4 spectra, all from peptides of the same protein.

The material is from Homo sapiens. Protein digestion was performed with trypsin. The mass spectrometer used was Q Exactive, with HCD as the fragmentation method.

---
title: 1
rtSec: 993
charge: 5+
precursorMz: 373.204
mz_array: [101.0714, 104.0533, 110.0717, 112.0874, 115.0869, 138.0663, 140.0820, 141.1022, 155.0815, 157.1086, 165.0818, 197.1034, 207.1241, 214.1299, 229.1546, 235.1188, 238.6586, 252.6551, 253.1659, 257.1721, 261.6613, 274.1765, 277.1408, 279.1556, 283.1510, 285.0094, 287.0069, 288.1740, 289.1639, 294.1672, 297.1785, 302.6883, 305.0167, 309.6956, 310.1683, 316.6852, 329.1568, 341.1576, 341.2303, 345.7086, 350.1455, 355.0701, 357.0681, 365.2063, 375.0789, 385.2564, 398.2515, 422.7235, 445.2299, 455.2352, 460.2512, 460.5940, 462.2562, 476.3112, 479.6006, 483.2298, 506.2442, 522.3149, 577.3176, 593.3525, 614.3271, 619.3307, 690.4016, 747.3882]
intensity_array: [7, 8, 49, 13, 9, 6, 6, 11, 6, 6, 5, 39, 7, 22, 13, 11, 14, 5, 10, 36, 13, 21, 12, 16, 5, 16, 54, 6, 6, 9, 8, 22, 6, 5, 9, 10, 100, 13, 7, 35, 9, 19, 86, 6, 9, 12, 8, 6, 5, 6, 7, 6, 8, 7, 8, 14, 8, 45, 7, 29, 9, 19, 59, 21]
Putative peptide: GRDPGALRPHDPAHRPL (99%)
Assigned peaks: 229.1546 -> y2+, 385.2564 -> y3+, 522.3149 -> y4+, 261.6613 -> y4++, 593.3525 -> y5+, 297.1785 -> y5++, 690.4016 -> y6+, 345.7086 -> y6++, 460.5940 -> y12+++, 479.6006 -> y13+++, 214.1299 -> b2+, 329.1568 -> b3+, 165.0818 -> b3++, 483.2298 -> b5+, 197.1034 -> b2-NH3+, 455.2352 -> a5+, 155.0815 -> PG internal, 207.1241 -> PH-CO internal, 235.1188 -> PH internal, 294.1672 -> HR internal, 341.2303 -> ALR internal, 350.1455 -> PHD internal, 365.2063 -> AHR internal, 398.2515 -> GALR internal, 462.2562 -> PAHR internal, 506.2442 -> RPHD internal, 110.0717 -> Imm-H, 112.0874 -> Imm-R-NH3

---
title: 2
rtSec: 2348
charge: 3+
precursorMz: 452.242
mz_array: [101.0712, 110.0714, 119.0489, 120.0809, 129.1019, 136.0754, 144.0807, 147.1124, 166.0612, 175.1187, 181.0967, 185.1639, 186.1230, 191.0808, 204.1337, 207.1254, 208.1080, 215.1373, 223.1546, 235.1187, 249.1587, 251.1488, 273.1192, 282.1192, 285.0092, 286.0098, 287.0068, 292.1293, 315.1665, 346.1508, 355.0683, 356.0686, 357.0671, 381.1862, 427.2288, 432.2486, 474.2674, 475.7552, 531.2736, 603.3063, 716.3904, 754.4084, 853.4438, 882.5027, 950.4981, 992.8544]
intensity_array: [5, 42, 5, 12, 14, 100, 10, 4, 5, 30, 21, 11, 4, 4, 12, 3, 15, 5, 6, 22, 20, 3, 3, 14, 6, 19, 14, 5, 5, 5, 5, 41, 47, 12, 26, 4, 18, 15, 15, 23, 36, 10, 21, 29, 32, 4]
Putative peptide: LYQPHLEALDR (99%)
Assigned peaks: 175.1187 -> y1+, 474.2674 -> y4+, 603.3063 -> y5+, 716.3904 -> y6+, 853.4438 -> y7+, 427.2288 -> y7++, 950.4981 -> y8+, 475.7552 -> y8++, 273.1192 -> y2-NH3+, 531.2736 -> y9-NH3++, 249.1587 -> a2+, 207.1254 -> PH-CO internal, 223.1546 -> HL-CO internal, 235.1187 -> PH internal, 251.1488 -> HL internal, 292.1293 -> YQ internal, 101.0712 -> Imm-Q, 110.0714 -> Imm-H, 136.0754 -> Imm-Y

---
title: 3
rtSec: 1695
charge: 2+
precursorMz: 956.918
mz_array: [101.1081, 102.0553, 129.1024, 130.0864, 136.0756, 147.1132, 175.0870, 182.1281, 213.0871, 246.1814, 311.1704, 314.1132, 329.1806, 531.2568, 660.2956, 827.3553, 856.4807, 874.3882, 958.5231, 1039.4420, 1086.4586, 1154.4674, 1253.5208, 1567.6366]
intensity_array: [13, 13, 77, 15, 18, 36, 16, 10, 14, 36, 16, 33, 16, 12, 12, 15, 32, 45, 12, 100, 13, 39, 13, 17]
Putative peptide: KAEW(ox)EVDPDYC(cam)EEVK (90%)
Assigned peaks: 147.1132 -> y1+, 246.1814 -> y2+, 827.3553 -> y6+, 1039.4420 -> y8+, 1154.4674 -> y9+, 1253.5208 -> y10+, 329.1806 -> b3+, 531.2568 -> b4+, 660.2956 -> b5+, 874.3882 -> b7+, 1086.4586 -> b9+, 129.1024 -> y1-H2O+, 130.0864 -> y1-NH3+, 1567.6366 -> y12-NH3+, 182.1281 -> b2-H2O+, 311.1704 -> b3-H2O+, 101.1081 -> a1+, 213.0871 -> DP internal, 102.0553 -> Imm-E, 136.0756 -> Imm-Y

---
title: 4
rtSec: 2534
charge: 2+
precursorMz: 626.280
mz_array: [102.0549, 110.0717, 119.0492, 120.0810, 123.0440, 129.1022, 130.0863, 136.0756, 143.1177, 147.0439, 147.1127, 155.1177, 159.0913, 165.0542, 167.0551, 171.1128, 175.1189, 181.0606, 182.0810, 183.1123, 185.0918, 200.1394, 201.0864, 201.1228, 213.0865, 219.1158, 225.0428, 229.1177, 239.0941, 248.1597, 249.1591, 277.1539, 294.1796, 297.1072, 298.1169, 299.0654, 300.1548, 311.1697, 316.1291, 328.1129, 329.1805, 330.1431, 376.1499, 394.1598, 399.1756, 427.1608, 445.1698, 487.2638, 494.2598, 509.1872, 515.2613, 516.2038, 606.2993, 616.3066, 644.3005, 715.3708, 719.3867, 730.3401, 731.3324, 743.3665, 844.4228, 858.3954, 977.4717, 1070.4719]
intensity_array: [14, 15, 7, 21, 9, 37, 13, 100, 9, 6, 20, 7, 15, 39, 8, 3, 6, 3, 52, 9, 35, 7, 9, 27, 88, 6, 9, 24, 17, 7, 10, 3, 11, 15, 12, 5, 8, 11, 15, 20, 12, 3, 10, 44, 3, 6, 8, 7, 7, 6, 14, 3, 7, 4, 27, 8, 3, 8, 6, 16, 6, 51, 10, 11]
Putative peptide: KAEWEVDPDY (99%)
Assigned peaks: 182.0810 -> y1+, 297.1072 -> y2+, 394.1598 -> y3+, 509.1872 -> y4+, 200.1394 -> b2+, 329.1805 -> b3+, 515.2613 -> b4+, 644.3005 -> b5+, 743.3665 -> b6+, 858.3954 -> b7+, 1070.4719 -> b9+, 376.1499 -> y3-H2O+, 183.1123 -> b2-NH3+, 311.1697 -> b3-H2O+, 487.2638 -> a4+, 616.3066 -> a5+, 715.3708 -> a6+, 328.1129 -> DPD internal, 427.1608 -> EWE-H2O internal, 445.1698 -> EWE internal, 516.2038 -> AEWE internal, 102.0549 -> Imm-E, 136.0756 -> Imm-Y, 159.0913 -> Imm-W

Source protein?
Extracellular serine/threonine protein kinase FAM20C (FAM20C, Q8IXL6).

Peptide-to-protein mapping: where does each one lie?
GRDPGALRPHDPAHRPL (123-139), KAEWEVDPDY (416-425), KAEWEVDPDYCEEVK (416-430), LYQPHLEALDR (538-548).

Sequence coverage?
In residues: 43 of 584, or 7%.